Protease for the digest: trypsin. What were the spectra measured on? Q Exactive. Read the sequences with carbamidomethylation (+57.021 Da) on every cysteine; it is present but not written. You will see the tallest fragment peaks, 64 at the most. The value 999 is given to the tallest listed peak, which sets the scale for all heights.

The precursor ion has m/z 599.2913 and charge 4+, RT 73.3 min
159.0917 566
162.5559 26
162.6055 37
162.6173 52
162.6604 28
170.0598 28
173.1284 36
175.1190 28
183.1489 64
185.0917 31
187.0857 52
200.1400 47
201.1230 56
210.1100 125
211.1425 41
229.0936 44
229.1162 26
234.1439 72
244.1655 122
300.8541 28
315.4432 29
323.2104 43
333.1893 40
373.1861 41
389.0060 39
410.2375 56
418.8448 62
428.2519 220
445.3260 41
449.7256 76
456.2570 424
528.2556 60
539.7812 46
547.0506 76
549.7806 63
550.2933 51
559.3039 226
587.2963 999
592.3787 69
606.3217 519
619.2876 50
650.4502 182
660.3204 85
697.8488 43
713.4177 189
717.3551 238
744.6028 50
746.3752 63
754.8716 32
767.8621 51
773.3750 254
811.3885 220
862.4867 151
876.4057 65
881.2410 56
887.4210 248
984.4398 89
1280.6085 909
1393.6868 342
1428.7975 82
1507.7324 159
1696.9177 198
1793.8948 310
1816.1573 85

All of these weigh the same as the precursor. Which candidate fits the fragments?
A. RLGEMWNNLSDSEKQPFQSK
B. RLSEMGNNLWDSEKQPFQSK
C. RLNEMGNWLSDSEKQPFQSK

The answer is RLGEMWNNLSDSEKQPFQSK, option A. The matched b and y ions number 12 for A, 4 for B and 6 for C.

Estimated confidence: 0.99
Annotation: 159.0917 imm(W); 173.1284 int. LS-CO; 201.1230 int. LS; 229.0936 int. NN; 234.1439 y2; 373.1861 int. QPF; 456.2570 b4; 528.2556 int. WNNL; 539.7812 y9 2+; 559.3039 a5; 587.2963 b5; 606.3217 y5; 717.3551 y6-NH3; 773.3750 b6; 811.3885 y14 2+; 862.4867 y7; 887.4210 b7; 984.4398 b8-NH3; 1280.6085 y11; 1393.6868 y12; 1507.7324 y13